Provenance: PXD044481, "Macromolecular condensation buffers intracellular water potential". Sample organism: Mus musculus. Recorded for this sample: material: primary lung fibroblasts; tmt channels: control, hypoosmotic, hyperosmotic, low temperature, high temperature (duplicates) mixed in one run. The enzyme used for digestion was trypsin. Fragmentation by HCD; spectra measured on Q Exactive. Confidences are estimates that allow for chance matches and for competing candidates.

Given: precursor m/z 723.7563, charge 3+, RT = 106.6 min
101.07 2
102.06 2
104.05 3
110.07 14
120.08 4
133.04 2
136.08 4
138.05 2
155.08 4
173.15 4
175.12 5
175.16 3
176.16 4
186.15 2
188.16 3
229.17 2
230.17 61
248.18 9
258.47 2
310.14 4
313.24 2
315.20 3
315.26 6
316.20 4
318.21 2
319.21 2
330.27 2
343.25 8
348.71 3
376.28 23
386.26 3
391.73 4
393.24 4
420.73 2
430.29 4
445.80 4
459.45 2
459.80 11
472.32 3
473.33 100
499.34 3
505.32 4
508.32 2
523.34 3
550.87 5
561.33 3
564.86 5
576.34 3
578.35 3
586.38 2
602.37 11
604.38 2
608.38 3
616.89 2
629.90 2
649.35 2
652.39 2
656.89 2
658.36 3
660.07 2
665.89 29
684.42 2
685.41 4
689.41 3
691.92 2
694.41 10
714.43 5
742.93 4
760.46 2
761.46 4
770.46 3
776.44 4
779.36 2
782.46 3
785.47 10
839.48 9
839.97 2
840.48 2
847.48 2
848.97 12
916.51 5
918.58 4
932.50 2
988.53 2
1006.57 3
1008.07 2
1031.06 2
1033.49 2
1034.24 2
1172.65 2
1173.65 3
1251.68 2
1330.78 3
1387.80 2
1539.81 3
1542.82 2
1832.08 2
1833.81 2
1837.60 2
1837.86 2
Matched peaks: y1 = 376.28, y2 = 473.33, y4 = 685.41, y5 = 782.46, y5(2+) = 391.73, y6 = 839.48, y10 = 1251.68, b1 = 343.25, b2 = 430.29, b3 = 561.33, b4 = 918.58, b4(2+) = 459.80, b5(2+) = 508.32, b6(2+) = 564.86, b7(2+) = 608.38, b8 = 1330.78, b8(2+) = 665.89, b9 = 1387.80, b9(2+) = 694.41, b10(2+) = 742.93, b12(2+) = 848.97, b8-18(2+) = 656.89, b12-18(2+) = 839.97, a1 = 315.26, internal GP = 155.08, internal PPD = 310.14, internal SMK[TMT6plex] = 576.34, immonium M = 104.05, cleaved tag = 230.17, b12-18(2+)+i = 840.48
Match: [TMT6plex]-LSMK[TMT6plex]PLSDGPPDPK[TMT6plex]
Estimated probability: 0.99
Other contenders: none
Modified residues: a TMT 6/10/11-plex tag on the N-terminus, a TMT 6/10/11-plex tag on K4 and a TMT 6/10/11-plex tag on K14
Molecular formula: C89[13C]12H168N19[15N]3O27S
Precursor mass error: -0.6 ppm
Matched intensity: 60%
Protein: Brefeldin A-inhibited guanine nucleotide-exchange protein 1 (Arfgef1, G3X9K3)
Protein positions: 430-443
Neutral mass: 2168.247 Da
Residues the ladder does not order: P11-D12